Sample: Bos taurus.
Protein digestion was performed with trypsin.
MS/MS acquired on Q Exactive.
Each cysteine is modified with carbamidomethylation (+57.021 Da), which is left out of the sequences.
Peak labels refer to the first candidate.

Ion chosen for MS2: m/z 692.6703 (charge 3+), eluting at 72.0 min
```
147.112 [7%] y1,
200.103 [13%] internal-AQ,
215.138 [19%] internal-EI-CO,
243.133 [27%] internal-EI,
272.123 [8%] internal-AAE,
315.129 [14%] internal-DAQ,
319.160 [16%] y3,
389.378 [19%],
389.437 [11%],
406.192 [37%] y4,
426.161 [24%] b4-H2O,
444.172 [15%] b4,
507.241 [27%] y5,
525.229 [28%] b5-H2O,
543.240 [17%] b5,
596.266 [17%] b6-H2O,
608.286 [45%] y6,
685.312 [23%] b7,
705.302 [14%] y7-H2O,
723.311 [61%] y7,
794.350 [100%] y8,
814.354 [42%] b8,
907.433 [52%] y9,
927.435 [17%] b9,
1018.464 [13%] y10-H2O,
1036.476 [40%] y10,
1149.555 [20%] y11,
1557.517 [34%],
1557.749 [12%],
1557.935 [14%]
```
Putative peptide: EDAQVAAEILEIADTTSGDK
Conf.: 99%
Modifications: none | Elemental formula: C86H142N22O37 | Mass error: -0.7 ppm | Cleavages seen: 14 of 19 | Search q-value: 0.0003 | Taxon: Bos taurus | Neutral mass: 2074.989 Da | Order not shown by the fragments: E1-Q4, G18-D19